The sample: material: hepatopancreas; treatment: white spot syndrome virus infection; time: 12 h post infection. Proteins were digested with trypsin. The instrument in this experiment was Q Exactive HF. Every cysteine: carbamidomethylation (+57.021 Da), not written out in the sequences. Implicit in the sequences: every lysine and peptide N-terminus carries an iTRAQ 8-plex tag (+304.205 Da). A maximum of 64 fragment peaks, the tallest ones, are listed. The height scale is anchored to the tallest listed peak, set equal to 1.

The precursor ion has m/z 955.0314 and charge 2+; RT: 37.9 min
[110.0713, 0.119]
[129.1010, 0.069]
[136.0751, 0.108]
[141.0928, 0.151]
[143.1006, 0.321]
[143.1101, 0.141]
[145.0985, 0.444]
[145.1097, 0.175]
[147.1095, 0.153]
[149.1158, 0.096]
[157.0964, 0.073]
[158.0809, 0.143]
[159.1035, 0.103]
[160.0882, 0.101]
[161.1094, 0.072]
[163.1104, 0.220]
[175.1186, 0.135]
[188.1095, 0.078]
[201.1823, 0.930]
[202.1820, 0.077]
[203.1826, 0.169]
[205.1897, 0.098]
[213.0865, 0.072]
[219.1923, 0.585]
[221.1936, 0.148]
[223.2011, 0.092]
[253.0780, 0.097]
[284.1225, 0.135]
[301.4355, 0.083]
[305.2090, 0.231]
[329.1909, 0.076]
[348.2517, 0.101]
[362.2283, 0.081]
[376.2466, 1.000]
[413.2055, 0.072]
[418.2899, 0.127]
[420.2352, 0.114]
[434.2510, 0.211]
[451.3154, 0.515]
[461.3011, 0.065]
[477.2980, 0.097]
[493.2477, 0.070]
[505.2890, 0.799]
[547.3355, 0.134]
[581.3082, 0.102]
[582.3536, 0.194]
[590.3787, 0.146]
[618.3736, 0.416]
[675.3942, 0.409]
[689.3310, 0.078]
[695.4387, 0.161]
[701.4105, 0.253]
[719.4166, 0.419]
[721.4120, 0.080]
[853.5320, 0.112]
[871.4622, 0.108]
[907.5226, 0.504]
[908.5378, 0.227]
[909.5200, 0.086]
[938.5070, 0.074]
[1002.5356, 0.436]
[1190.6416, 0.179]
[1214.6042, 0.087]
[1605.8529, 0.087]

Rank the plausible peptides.
AEITPADPDIMK
Reliability: almost certain, 99%

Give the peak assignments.
213.0865 (int(DP)); 284.1225 (int(PAD)); 305.2090 (intact tag); 348.2517 (a1); 376.2466 (b1); 451.3154 (y1); 477.2980 (a2); 505.2890 (b2); 582.3536 (y2); 590.3787 (a3); 618.3736 (b3); 695.4387 (y3); 701.4105 (b4-H2O); 719.4166 (b4); 907.5226 (y5); 1002.5356 (b7); 1190.6416 (y8); 1214.6042 (b9)

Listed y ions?
y1, y2, y3, y5 and y8.

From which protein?
Nicotinamide phosphoribosyltransferase (C7M84_004836, A0A3R7Q4G5), residues 503 to 514.

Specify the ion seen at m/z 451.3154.
The peak at m/z 451.3154 belongs to y1, i.e. the last residue (K), charge 1+.